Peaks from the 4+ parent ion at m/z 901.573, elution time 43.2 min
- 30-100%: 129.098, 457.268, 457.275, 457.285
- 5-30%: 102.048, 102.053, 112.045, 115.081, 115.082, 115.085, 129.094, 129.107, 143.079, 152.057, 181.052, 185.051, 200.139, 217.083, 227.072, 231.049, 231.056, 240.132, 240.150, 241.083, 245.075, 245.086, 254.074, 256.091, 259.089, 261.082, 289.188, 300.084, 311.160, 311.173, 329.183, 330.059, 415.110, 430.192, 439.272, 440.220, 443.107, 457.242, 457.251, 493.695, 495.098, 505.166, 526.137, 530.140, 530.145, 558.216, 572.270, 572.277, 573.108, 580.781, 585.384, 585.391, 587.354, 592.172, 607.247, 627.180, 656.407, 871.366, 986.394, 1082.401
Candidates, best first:
1. AAAKDDS[+79.9663]DDDEEDS[+79.9663]DDDDDDEDMEEAKPAAAK	0.90
Modifications: phosphorylation on S7 and phosphorylation on S14 | Intensity explained: 21% | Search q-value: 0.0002 | From protein: RRM domain-containing protein (CHLRE_06g275100v5, A0A2K3DNK6) | Measured neutral mass: 3602.263 Da
Identified fragments: {"115.085": "a(2)", "143.079": "b(2)", "200.139": "y(2)-H2O", "289.188": "y(3)", "440.220": "b(5)-NH3", "457.242": "b(5)", "457.275": "y(5)", "493.695": "b(10)-H3PO4++", "558.216": "b(11)-H3PO4++", "572.270": "b(6)", "580.781": "y(11)++", "656.407": "y(7)", "1082.401": "y(20)-H3PO4++"}

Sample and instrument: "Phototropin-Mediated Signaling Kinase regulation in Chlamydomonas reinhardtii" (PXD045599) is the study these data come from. Origin (species): Chlamydomonas reinhardtii. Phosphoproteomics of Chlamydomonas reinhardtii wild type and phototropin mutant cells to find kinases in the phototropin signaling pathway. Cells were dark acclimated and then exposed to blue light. Enzyme: trypsin. MS used: TripleTOF 5600.